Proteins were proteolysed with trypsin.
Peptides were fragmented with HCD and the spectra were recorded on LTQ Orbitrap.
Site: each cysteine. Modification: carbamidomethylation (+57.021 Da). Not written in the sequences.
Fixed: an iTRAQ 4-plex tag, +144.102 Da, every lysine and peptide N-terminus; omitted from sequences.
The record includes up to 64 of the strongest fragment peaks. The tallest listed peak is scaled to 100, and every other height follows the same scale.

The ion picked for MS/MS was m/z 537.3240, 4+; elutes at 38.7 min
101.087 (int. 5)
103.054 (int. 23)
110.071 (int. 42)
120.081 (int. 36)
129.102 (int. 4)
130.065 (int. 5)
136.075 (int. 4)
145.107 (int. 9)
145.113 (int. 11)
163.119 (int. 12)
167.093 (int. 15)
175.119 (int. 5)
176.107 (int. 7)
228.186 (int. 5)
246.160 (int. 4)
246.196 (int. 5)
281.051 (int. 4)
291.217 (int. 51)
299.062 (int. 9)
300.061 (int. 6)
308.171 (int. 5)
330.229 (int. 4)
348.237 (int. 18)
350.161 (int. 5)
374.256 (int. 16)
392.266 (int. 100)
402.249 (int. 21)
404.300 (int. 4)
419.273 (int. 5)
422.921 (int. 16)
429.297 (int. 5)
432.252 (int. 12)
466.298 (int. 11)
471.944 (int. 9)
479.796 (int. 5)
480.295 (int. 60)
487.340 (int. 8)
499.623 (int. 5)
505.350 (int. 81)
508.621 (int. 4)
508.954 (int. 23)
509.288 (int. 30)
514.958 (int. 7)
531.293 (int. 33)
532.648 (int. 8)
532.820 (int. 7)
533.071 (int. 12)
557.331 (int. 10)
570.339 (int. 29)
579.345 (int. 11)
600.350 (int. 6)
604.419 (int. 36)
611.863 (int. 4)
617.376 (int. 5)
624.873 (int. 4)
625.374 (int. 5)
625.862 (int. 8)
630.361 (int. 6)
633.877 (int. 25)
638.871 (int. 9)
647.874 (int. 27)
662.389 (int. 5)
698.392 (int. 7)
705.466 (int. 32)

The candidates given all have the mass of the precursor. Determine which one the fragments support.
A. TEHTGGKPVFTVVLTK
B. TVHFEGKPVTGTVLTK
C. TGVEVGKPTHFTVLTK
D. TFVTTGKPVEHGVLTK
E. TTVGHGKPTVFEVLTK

Option C: TGVEVGKPTHFTVLTK. Looking at matched b and y ions, we get 6 for A, 7 for B, 14 for C, 6 for D and 9 for E.

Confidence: 99%
What each peak is: {"Imm-H": 110.071, "Imm-F": 120.081, "b1": 246.160, "y1": 291.217, "int. GK": 330.229, "a3": 374.256, "y2": 392.266, "b3": 402.249, "int. VGK": 429.297, "b10³⁺": 432.252, "b7²⁺": 480.295, "y3-H2O": 487.340, "y3": 505.350, "b12³⁺": 514.958, "b4": 531.293, "precursor-H2O⁴⁺": 532.820, "precursor-NH3⁴⁺": 533.071, "b9-H2O²⁺": 570.339, "b9²⁺": 579.345, "y4": 604.419, "b5": 630.361, "b10-H2O²⁺": 638.871, "b10²⁺": 647.874, "y5": 705.466}